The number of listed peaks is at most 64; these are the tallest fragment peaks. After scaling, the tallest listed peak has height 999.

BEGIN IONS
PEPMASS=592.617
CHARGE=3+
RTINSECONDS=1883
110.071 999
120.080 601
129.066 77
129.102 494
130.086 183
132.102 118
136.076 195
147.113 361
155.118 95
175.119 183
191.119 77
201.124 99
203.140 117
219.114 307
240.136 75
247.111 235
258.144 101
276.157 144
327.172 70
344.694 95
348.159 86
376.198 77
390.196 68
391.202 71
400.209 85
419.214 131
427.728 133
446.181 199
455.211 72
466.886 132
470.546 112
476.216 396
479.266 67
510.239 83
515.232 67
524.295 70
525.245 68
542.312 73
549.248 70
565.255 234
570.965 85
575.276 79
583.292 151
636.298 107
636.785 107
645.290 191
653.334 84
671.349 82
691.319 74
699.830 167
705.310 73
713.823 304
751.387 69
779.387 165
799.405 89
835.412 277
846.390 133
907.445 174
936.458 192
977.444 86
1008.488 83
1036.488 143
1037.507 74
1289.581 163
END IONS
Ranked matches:
1) RKQEEQMETEHFAL | almost certain
Mods: none
Theoretical neutral mass: 1774.8308 Da
Bond coverage: 8 of 13
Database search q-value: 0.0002
Stretches of unproven order: R1-E4, E8-E10
Identified fragments:
110.071	Imm-H
120.080	Imm-F
132.102	y1
203.140	y2
327.172	b5-H2O++
391.202	b6-H2O++
400.209	b6++
524.295	b4-H2O
542.312	b4
636.298	b10-H2O++
636.785	b10-NH3++
645.290	b10++
653.334	b5-H2O
671.349	b5
705.310	b11-NH3++
713.823	b11++
799.405	b6
846.390	y7
977.444	y8
1289.581	b10

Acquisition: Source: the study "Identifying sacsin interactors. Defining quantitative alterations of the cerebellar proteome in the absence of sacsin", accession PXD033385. Organisms in this study: Homo sapiens and Mus musculus. The sample: strain: C57BL/6; material: cerebellum; genotype: Sacs knockout; extract: whole tissue lysate (8 M urea); method: Orbitrap Exploris 480. The enzyme used for digestion was trypsin. MS/MS fragmentation: HCD.